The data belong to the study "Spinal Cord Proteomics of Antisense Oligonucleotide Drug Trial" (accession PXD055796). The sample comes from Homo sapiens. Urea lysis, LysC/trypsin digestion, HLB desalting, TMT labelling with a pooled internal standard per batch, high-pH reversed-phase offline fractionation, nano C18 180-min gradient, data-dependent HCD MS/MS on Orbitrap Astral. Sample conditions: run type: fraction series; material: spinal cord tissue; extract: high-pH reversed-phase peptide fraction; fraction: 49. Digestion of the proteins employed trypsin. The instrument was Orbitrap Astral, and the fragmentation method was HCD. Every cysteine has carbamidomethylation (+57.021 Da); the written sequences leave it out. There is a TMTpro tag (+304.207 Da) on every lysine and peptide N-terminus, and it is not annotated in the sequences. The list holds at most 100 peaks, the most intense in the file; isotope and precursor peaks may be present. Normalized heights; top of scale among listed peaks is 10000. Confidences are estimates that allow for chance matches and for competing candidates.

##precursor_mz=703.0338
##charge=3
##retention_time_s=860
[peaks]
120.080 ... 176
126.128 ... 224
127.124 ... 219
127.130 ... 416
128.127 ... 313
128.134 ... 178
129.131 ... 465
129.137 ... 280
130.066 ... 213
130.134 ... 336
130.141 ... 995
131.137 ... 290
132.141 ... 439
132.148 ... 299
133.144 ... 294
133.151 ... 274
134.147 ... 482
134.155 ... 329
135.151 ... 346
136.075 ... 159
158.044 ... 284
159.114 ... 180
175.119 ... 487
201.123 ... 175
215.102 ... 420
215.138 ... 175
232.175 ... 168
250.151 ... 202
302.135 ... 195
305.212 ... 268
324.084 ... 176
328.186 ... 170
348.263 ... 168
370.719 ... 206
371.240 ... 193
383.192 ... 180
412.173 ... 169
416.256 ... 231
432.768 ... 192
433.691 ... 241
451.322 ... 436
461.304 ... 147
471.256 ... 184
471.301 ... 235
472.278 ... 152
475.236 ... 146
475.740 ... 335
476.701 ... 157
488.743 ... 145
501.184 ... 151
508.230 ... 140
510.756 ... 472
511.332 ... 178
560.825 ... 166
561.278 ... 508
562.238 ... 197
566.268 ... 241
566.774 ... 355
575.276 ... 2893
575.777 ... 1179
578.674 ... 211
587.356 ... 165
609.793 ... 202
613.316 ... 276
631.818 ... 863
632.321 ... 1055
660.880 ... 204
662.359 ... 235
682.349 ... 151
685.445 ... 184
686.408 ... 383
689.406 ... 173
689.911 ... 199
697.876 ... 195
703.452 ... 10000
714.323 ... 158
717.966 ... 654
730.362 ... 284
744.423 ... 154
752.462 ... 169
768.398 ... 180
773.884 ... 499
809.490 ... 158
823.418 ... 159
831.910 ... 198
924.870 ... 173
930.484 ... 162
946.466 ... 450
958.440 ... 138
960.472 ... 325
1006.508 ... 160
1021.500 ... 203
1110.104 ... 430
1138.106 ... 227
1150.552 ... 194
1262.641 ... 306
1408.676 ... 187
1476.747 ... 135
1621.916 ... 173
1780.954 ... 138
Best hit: GHYTEGAELVDSVLDVV, 0.99
Chemical formula: C87[13C]7H148N20[15N]2O32; Calculated monoisotopic mass: 2106.0806 Da; Mass error: -0.5 ppm; Matched intensity: 38%; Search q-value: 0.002; Cleavage: one end was not made by the enzyme
Annotation:
250.151,b2++ +GH
662.359,b3 +Y
475.236,b6++ +TEG
510.756,b7++ +A
575.276,b8++ +E
1262.641,b9 +L
631.818,b9++
1476.747,b11 +VD
831.910,b13++ +SV
566.268,b8-H2O++
471.301,a2
302.135,internal-VDS
328.186,internal-LVD
136.075,imm(Y)
305.212,cleaved tag
126.128,tag reporter
127.124,tag reporter
127.130,tag reporter
128.127,tag reporter
128.134,tag reporter
129.131,tag reporter
129.137,tag reporter
130.134,tag reporter
130.141,tag reporter
131.137,tag reporter
132.141,tag reporter
132.148,tag reporter
133.144,tag reporter
133.151,tag reporter
134.147,tag reporter
134.155,tag reporter
135.151,tag reporter
575.777,b8++ isotope
632.321,b9++ isotope